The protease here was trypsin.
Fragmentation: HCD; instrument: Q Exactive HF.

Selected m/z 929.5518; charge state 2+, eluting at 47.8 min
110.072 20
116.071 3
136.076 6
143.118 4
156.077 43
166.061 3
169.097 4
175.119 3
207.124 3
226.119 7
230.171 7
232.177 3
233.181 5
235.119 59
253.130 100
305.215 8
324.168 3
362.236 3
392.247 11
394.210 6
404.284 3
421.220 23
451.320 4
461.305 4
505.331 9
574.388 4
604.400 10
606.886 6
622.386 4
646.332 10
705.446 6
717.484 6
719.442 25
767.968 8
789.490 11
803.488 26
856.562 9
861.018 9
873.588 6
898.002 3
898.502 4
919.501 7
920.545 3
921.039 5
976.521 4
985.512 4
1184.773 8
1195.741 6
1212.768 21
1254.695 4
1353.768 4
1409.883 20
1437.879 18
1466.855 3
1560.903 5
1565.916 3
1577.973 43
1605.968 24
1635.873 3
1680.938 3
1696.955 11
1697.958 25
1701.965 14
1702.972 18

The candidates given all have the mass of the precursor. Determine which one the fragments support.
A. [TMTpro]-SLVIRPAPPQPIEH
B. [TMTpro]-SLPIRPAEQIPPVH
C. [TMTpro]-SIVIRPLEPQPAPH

[TMTpro]-SIVIRPLEPQPAPH (C).

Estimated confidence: 99%
Fragment annotation:
| m/z | ion |
|---|---|
| 253.130 | y2 |
| 235.119 | y2-H2O |
| 156.077 | y1 |
| 1577.973 | a12 |
| 803.488 | b12++ |
| 719.442 | b10++ |
| 1605.968 | b12 |
| 421.220 | y4 |
| 1212.768 | b8 |
| 110.072 | H immonium |
| 1409.883 | a10 |
| 1437.879 | b10 |
| 392.247 | b1 |
| 604.400 | b3 |
| 646.332 | y6 |
| 856.562 | b5-NH3 |
| 505.331 | b2 |
| 1184.773 | a8 |
| 767.968 | b11++ |
| 305.215 | intact tag |
| 226.119 | internal-PQ |
| 717.484 | b4 |
| 1195.741 | b8-NH3 |
| 873.588 | b5 |
| 606.886 | b8++ |
| 394.210 | internal-PQPA |
| 921.039 | prec-NH3++ |
| 1353.768 | y12 |
| 985.512 | y9 |
| 1254.695 | y11 |
| 169.097 | internal-PA |
| 324.168 | y3 |
| 920.545 | prec-H2O++ |
| 1466.855 | y13 |